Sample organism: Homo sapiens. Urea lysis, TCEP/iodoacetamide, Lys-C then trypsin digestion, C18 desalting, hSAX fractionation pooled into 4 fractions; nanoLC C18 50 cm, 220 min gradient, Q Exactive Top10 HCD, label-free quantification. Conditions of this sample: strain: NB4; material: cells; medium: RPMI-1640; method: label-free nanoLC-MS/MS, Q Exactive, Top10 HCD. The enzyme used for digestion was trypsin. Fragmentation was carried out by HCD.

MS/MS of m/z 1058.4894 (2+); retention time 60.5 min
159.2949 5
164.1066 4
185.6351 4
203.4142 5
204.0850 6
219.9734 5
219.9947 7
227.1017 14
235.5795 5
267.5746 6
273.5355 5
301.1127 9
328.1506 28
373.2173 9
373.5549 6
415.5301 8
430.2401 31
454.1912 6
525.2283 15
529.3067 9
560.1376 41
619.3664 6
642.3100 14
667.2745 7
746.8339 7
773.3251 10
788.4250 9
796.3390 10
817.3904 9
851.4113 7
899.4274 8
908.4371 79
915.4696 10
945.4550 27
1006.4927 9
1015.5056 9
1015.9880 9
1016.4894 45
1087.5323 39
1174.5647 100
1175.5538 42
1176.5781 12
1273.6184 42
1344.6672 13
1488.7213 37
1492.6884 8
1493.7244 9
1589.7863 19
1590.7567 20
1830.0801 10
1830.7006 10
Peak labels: y11 = 1174.5647 | y18++ = 908.4371 | y9 = 1016.4894 | y12 = 1273.6184 | y10 = 1087.5323 | y15 = 1488.7213 | y4 = 430.2401 | internal PET = 328.1506 | y8 = 945.4550 | y16 = 1589.7863 | internal EP = 227.1017 | y13 = 1344.6672 | y7 = 817.3904 | b3 = 301.1127 | y3 = 373.2173 | y5 = 529.3067 | y18-H2O++ = 899.4274 | b7-H2O = 667.2745 | y17-NH3++ = 851.4113
Best candidate: [+43.0058]-GAEPETGSAVSAAQC[+57.0215]QVGPTR
Match probability: 99%
Also possible: none found
Modified residues: carbamylation on the N-terminus and carbamidomethylation on C15 | Chemical formula: C84H138N28O34S | Calculated monoisotopic mass: 2114.9651 Da | Taxon: Homo sapiens | Neutral mass: 2114.964 Da | Order not fixed by the main ion series: G1-E3, P4-E5, G7-S8, C15-Q16, P19-R21